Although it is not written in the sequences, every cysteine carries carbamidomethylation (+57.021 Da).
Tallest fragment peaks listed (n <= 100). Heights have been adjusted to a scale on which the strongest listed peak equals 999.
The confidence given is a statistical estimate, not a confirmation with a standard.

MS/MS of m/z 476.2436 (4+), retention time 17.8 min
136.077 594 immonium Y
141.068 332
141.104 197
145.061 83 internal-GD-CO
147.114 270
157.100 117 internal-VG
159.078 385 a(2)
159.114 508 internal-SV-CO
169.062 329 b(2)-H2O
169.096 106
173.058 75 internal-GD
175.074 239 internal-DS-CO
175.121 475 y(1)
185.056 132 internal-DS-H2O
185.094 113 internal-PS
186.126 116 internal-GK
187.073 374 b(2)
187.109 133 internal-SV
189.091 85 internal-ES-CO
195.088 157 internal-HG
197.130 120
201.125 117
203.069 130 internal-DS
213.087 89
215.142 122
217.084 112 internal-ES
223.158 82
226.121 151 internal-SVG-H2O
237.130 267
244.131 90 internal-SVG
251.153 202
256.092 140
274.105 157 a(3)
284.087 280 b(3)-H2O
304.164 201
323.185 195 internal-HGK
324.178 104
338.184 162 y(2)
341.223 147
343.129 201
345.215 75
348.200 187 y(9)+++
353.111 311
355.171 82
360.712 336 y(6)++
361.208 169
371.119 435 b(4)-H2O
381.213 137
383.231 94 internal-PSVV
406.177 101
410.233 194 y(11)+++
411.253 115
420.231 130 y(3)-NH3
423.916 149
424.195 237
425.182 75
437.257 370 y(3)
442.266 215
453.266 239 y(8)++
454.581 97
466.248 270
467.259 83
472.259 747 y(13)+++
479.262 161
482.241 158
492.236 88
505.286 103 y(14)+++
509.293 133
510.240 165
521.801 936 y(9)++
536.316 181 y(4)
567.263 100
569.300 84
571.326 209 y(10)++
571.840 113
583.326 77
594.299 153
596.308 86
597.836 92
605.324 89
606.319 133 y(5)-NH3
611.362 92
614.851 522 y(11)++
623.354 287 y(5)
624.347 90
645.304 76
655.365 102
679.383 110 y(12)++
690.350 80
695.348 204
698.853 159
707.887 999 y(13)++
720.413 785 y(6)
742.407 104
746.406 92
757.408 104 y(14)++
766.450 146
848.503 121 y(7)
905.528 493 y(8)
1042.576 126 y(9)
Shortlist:
- EGDSVGESVHGKPSVVYR (90%)
Modifications: none | Calculated monoisotopic mass: 1900.9279 Da | Precursor mass error: +9.1 ppm | Matched intensity: 64% | Bonds covered: 15 of 17 | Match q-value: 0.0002 | Protein: Protein RER1 (RER1, O15258) | Location: 3-20 | Organism: Homo sapiens

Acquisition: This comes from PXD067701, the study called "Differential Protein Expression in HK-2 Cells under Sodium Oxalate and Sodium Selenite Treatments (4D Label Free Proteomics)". Taxon: Homo sapiens. Sample conditions: strain: HK-2; material: cells. The protease used was trypsin. Fragmentation by HCD; spectra measured on Q Exactive.